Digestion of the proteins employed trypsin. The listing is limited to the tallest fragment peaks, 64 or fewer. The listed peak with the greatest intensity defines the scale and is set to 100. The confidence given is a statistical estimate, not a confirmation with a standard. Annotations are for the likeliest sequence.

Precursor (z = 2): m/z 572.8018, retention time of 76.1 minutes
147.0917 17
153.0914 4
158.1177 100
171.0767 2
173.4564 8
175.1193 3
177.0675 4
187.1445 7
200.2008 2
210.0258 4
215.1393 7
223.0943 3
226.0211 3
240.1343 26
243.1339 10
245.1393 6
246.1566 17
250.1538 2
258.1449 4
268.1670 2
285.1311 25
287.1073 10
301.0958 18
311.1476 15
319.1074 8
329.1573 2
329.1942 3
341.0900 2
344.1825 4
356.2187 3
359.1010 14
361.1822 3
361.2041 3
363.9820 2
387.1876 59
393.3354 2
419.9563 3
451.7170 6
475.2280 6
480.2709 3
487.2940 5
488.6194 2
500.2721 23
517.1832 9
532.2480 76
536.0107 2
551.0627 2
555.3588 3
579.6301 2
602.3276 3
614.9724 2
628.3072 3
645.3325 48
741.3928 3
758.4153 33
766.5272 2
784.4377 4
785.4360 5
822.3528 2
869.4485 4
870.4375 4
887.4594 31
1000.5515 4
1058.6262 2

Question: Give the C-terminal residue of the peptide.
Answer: Arginine, symbol R.

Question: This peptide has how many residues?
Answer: 10 amino acid residues.

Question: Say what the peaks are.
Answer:
175.1193: y1
215.1393: int IE-CO
240.1343: b2-H2O
243.1339: int IE
246.1566: y2
258.1449: b2
356.2187: int IEL
361.1822: y3
387.1876: b3
475.2280: y4
500.2721: b4
532.2480: y5
628.3072: y6-NH3
645.3325: y6
741.3928: y7-NH3
758.4153: y7
869.4485: y8-H2O
870.4375: y8-NH3
887.4594: y8
1000.5515: y9

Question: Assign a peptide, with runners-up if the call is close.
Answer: {"[Carbamyl]-TIELLGNDAR": "90%"}

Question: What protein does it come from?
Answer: Hydrogenase accessory protein HypB (hypB, A0A916KN33), residues 49 to 58.

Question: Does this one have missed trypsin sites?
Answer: Zero.

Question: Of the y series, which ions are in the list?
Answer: y1, y2, y3, y4, y5, y6, y7, y8 and y9.

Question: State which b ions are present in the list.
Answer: b2, b3 and b4.